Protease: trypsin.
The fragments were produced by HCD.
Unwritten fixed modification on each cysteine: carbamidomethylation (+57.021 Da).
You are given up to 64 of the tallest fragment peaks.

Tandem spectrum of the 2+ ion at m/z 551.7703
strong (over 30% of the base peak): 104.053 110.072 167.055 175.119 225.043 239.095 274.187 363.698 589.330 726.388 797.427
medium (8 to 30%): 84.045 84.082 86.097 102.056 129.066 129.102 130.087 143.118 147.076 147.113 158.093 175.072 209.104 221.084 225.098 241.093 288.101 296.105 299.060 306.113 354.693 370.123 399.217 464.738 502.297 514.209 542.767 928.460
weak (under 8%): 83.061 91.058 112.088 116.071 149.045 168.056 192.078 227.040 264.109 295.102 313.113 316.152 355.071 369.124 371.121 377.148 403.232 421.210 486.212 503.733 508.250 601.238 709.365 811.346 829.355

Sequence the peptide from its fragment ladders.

Since the precursor at m/z 551.7703 has charge 2+, its neutral mass is 1101.526 Da.

The y-ion series, read from the C-terminus, with a start of 19.018 (water plus a proton):
y1 175.119: +156.101 = R
y2 274.187: +99.068 = V
y3 403.232: +129.045 = E
y4 502.297: +99.065 = V
y5 589.330: +87.033 = S
y6 726.388: +137.058 = H
y7 797.427: +71.039 = A
y8 928.460: +131.033 = M
MH+ minus the last y ion: 174.07 = possibly S + S

The b ladder begins at 1.007 (a proton) and is read from the N-terminus:
b2 175.072: +174.065 = possibly S + S
b3 306.113: +131.041 = M
b4 377.148: +71.035 = A
b5 514.209: +137.061 = H
b6 601.238: +87.029 = S
b8 829.355: +228.117 = a gap, perhaps D + L/I, or E + V
Between the last b ion and the whole peptide (MH+ - H2O): 255.17 = a gap, perhaps R + V

Reading, N- to C-terminus: <gap 174.065>MAHSVEVR (unresolved stretches are given as masses).

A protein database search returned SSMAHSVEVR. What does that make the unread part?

- SS: calculated 174.064, observed 174.065
Its calculated mass is 1101.524 Da, and the precursor gives 1101.526.

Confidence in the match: 99%
Peak assignments: [(84.045, "immonium E-H2O"), (102.056, "immonium E"), (104.053, "immonium M"), (110.072, "immonium H"), (112.088, "immonium R-NH3"), (147.076, "a2"), (158.093, "y1-NH3"), (175.072, "b2"), (175.119, "y1"), (209.104, "internal AH"), (225.098, "internal HS"), (274.187, "y2"), (288.101, "b3-H2O"), (306.113, "b3"), (316.152, "internal SVE"), (354.693, "y6-H2O 2+"), (363.698, "y6 2+"), (377.148, "b4"), (399.217, "y7 2+"), (403.232, "y3"), (464.738, "y8 2+"), (486.212, "a5"), (502.297, "y4"), (508.250, "y9 2+"), (514.209, "b5"), (542.767, "precursor-H2O 2+"), (589.330, "y5"), (601.238, "b6"), (709.365, "y6-NH3"), (726.388, "y6"), (797.427, "y7"), (811.346, "b8-H2O"), (829.355, "b8"), (928.460, "y8")]